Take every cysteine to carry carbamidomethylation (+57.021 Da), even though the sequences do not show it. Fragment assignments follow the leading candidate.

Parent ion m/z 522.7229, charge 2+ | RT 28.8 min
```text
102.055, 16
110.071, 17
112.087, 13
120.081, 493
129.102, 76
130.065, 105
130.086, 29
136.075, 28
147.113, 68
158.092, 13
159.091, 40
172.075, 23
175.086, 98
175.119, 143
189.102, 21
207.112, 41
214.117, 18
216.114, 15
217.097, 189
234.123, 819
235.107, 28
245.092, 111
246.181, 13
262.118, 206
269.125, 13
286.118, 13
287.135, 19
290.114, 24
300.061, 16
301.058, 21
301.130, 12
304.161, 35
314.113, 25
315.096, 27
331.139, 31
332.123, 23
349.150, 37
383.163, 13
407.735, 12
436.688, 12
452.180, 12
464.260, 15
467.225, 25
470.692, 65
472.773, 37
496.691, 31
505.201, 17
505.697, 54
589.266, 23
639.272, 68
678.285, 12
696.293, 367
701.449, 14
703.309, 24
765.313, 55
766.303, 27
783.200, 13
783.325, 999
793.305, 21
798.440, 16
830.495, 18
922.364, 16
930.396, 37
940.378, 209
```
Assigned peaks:
102.055	Imm-E
112.087	Imm-R-NH3
120.081	Imm-F
136.075	Imm-Y
158.092	y1-NH3
175.119	y1
207.112	int FS-CO
217.097	int FS-H2O
234.123	a2
235.107	int FS
245.092	b2-NH3
262.118	b2
287.135	y2-NH3
304.161	y2
331.139	b3-H2O
332.123	b3-NH3
349.150	b3
383.163	y7-H2O++
467.225	y3
639.272	y5
678.285	y6-H2O
696.293	y6
765.313	y7-H2O
766.303	y7-NH3
783.325	y7
930.396	y8
Putative peptide: NFSGDGYER (confidence 0.99)
Mods: none | Calculated monoisotopic mass: 1043.4308 Da | Error: +0.4 ppm | Bond coverage: 7 of 8 | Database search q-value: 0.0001 | Observed mass: 1043.431 Da

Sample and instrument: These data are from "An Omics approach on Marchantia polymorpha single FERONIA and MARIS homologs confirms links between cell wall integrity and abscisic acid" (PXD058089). Origin (species): Marchantia polymorpha. The proteins had been digested by trypsin. Data were collected with HCD fragmentation on Q Exactive Plus.